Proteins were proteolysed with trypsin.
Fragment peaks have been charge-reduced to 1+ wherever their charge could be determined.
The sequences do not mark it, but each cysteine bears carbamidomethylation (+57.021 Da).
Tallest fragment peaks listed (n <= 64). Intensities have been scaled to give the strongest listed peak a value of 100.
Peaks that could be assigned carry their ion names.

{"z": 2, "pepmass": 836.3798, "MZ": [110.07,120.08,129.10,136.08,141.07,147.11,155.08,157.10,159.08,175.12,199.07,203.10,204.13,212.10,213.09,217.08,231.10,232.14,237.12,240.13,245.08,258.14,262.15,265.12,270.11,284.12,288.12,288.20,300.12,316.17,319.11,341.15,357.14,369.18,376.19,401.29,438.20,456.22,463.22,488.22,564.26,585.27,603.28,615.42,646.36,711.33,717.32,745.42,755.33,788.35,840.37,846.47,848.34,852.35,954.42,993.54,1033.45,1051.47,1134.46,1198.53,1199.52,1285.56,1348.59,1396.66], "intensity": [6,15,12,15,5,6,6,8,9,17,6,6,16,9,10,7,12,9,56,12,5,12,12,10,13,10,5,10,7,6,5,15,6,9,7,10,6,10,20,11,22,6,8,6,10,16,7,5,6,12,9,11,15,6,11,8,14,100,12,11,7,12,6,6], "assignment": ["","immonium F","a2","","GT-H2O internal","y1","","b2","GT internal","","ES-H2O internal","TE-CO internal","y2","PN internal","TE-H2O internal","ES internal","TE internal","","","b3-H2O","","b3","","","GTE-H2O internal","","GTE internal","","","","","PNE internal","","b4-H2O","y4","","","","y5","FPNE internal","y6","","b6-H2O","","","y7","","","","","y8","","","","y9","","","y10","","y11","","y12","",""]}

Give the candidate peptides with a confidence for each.
- VGTESFPNEFTSGDGK | 0.99

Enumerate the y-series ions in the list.
y1, y2, y4, y5, y6, y7, y8, y9, y10, y11 and y12.

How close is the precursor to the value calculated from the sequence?
The calculated value is m/z 836.3785, and the resulting error is +1.6 ppm.